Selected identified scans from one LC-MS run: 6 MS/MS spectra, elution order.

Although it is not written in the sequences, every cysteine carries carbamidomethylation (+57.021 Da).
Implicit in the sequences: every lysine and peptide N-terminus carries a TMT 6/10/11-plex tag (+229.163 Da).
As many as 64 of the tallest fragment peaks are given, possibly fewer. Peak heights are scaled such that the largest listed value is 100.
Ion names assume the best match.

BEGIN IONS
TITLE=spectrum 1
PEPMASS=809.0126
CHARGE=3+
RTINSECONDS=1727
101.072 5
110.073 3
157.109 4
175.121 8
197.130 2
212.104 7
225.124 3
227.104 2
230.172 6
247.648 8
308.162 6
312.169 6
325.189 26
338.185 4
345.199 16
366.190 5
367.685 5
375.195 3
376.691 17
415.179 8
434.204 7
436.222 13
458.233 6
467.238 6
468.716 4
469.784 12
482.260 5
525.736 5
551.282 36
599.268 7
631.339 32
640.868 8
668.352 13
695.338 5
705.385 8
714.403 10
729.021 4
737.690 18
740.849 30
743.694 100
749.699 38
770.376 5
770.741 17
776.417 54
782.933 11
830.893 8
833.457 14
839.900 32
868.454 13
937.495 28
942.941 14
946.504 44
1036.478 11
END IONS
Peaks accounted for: 175.12 = y1 +R, 338.19 = y2 +Y, 247.65 = y3++ +R, 312.17 = y4++ +E, 376.69 = y5++ +E, 434.20 = y6++ +D, 345.20 = b1 +D, 482.26 = b2 +H, 157.11 = y1-H2O, 367.69 = y5-H2O++, 468.72 = y7-H3PO4++, 525.74 = y8-H3PO4++, 599.27 = y9-H3PO4++, 740.85 = y12-H3PO4++, 839.90 = y14-H3PO4++, 551.28 = b3-H3PO4, 375.20 = b5-H3PO4++, 415.18 = b5-H2O++, 467.24 = b7-H3PO4++, 110.07 = imm. H, 230.17 = whole tag
Possible sequences: {"DHS(+79.97)PTPSVFNS(+79.97)DEERYR": 0.98}
PTMs: phosphorylation on S3 and phosphorylation on S11

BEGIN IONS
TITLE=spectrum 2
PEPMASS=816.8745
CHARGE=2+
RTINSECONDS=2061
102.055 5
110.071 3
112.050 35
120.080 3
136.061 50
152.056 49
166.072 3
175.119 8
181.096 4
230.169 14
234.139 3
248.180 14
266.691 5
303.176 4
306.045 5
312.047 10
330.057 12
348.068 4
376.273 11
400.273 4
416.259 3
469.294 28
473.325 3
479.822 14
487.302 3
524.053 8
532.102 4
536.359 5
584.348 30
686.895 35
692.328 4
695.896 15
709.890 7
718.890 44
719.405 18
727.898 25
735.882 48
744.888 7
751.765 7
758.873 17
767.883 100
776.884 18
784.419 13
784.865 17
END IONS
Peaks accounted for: 175.12 = y1 +R, 303.18 = y2 +Q, 416.26 = y3 +L, 584.35 = y5 +PA, 400.27 = b2 +GL, 469.29 = b3-H3PO4, 784.42 = b6-H3PO4, 767.88 = p-H3PO4++, 230.17 = whole tag
Possible sequences: {"GLS(+79.97)PAM(+15.99)S(+79.97)PALQR": 0.99}
PTMs: phosphorylation on S3, oxidation on M6 and phosphorylation on S7

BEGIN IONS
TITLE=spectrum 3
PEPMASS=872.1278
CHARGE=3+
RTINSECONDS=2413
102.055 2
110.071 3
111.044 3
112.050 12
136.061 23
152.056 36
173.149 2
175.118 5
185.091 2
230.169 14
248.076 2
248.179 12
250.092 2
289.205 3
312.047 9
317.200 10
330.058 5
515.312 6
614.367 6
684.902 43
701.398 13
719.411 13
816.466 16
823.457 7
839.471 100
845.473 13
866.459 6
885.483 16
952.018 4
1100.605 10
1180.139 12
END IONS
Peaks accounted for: 175.12 = y1 +R, 515.31 = y7++, 684.90 = y10++ +PLE, 317.20 = b1 +S, 614.37 = b4 +PSL, 701.40 = b5 +S, 885.48 = b7 +PS, 719.41 = y11-H3PO4++, 816.47 = y13-H3PO4++, 952.02 = y16-H3PO4++, 1100.61 = y19-H3PO4++, 289.21 = a1, 839.47 = p-H3PO4+++, 866.46 = p-NH3+++, 185.09 = int(PS), 102.06 = imm. E, 230.17 = whole tag
Possible sequences: {"SPSLSPSPPS(+79.97)PLEKTPLGER": 0.90}
PTMs: phosphorylation on S10

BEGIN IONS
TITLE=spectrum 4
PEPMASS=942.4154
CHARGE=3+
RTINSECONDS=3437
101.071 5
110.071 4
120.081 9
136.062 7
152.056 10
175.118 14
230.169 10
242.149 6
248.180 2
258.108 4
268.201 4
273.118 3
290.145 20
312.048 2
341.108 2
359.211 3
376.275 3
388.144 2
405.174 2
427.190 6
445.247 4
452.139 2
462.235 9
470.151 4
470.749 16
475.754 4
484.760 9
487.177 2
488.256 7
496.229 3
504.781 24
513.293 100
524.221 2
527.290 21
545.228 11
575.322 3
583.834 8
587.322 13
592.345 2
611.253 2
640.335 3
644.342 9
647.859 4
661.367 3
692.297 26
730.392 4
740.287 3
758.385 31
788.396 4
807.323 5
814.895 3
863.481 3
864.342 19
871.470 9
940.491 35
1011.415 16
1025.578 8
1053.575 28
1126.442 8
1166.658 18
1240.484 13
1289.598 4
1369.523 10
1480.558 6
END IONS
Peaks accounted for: 175.12 = y1 +R, 290.15 = y2 +D, 405.17 = y3 +D, 359.21 = b1 +E, 488.26 = b2 +E, 587.32 = b3 +V, 644.34 = b4 +G, 758.39 = b5 +N, 871.47 = b6 +I, 273.12 = y2-NH3, 388.14 = y3-NH3, 545.23 = y5-CH4SO, 692.30 = y6-CH4SO, 807.32 = y7-CH4SO, 864.34 = y8-CH4SO, 1011.42 = y9-CH4SO, 1126.44 = y10-CH4SO, 1240.48 = y11-CH4SO, 1369.52 = y12-CH4SO, 940.49 = b7-H3PO4, 1053.58 = b8-H3PO4, 1166.66 = b9-H3PO4, 730.39 = a5, 487.18 = int(QEND), 101.07 = imm. Q, 120.08 = imm. F, 230.17 = whole tag
Possible sequences: {"EEVGNIS(+79.97)ILQENDFGDFGM(+15.99)DDR": 0.99}
PTMs: phosphorylation on S7 and oxidation on M19

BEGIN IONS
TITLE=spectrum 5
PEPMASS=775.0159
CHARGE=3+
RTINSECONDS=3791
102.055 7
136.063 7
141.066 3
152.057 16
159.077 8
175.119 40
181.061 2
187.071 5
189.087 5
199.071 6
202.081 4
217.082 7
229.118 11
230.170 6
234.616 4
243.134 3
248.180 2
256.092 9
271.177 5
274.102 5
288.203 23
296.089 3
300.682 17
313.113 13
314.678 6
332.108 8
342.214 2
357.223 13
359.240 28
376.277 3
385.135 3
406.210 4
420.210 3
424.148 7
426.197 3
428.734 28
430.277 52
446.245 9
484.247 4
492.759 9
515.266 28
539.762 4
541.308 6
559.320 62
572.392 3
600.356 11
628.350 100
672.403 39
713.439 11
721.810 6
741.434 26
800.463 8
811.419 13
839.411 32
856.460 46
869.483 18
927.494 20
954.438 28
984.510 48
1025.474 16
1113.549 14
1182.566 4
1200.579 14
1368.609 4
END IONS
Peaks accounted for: 175.12 = y1 +R, 288.20 = y2 +I, 359.24 = y3 +A, 430.28 = y4 +A, 559.32 = y5 +E, 672.40 = y6 +L, 800.46 = y7 +Q, 446.25 = b2 +SE, 839.41 = b5 +S(+79.97)LI, 954.44 = b6 +D, 1025.47 = b7 +A, 271.18 = y2-NH3, 342.21 = y3-NH3, 541.31 = y5-H2O, 869.48 = y8-H3PO4, 984.51 = y9-H3PO4, 492.76 = y9-H3PO4++, 1113.55 = y10-H3PO4, 1200.58 = y11-H3PO4, 515.27 = b3-H3PO4, 628.35 = b4-H3PO4, 741.43 = b5-H3PO4, 856.46 = b6-H3PO4, 927.49 = b7-H3PO4, 811.42 = a5, 141.07 = int(AS-H2O), 159.08 = int(AS), 187.07 = int(DA), 189.09 = int(SE-CO), 199.07 = int(SE-H2O), 217.08 = int(SE), 229.12 = int(ID), 243.13 = int(LE), 256.09 = int(DAS-H2O), 274.10 = int(DAS), 332.11 = int(SED), 102.06 = imm. E, 230.17 = whole tag
Possible sequences: {"SES(+79.97)LIDASEDS(+79.97)QLEAAIR": 0.98}
PTMs: phosphorylation on S3 and phosphorylation on S11

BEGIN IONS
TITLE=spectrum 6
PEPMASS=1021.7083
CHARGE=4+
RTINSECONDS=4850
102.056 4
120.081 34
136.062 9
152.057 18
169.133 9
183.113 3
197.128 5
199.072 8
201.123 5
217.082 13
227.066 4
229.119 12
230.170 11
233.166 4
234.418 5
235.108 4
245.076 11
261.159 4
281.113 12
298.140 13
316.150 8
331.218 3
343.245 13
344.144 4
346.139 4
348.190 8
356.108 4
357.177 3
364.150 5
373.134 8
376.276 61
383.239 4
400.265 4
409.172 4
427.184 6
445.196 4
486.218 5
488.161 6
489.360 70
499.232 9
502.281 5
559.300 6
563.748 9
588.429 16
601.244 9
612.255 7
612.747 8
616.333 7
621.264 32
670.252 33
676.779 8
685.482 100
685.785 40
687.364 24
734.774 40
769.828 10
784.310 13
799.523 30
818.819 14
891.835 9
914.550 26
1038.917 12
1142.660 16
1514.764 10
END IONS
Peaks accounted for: 376.28 = y1 +K, 489.36 = y2 +L, 588.43 = y3 +V, 685.48 = y4 +P, 343.25 = y4++, 799.52 = y5 +N, 400.27 = y5++, 914.55 = y6 +D, 1142.66 = y8 +DL, 331.22 = b1 +T, 502.28 = b4 +GGG, 559.30 = b5 +G, 687.36 = b7 +GA, 169.13 = int(PV-CO), 197.13 = int(PV), 199.07 = int(SE-H2O), 201.12 = int(EV-CO), 217.08 = int(SE), 227.07 = int(DE-H2O), 229.12 = int(EV), 233.17 = int(FI-CO), 235.11 = int(SF), 245.08 = int(DE), 261.16 = int(FI), 298.14 = int(EVS-H2O), 316.15 = int(EVS), 344.14 = int(DEV), 346.14 = int(ESF-H2O), 348.19 = int(SFI), 357.18 = int(LDQ), 364.15 = int(ESF), 373.13 = int(DQE), 445.20 = int(EVSE), 486.22 = int(LDQE), 488.16 = int(DQED), 102.06 = imm. E, 120.08 = imm. F, 230.17 = whole tag
Possible sequences: {"TGGGGGAS(+79.97)GS(+79.97)DEDEVSEVESFILDQEDLDNPVLK": 0.85}
PTMs: phosphorylation on S8 and phosphorylation on S10

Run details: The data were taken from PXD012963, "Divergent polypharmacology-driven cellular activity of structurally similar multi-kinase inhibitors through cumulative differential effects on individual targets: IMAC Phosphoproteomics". The specimen is from Homo sapiens. The study compares two structurally related multi-kinase inhibitors, foretinib and cabozantinib, in lung cancer cells to explain their different anticancer activity. This dataset holds IMAC phosphoproteomics of H1155 cells treated with either drug or DMSO in duplicate, with all six samples combined in one TMT 6-plex pool and split into fractions. H1155 cells treated 3 h with 1 µM drug or DMSO; TMT 6-plex labelling, basic pH reversed-phase fractionation into 12 fractions, IMAC phosphopeptide enrichment; nano C18 LC, 120 min gradient, Q Exactive Plus data-dependent MS/MS. Proteolysis: trypsin.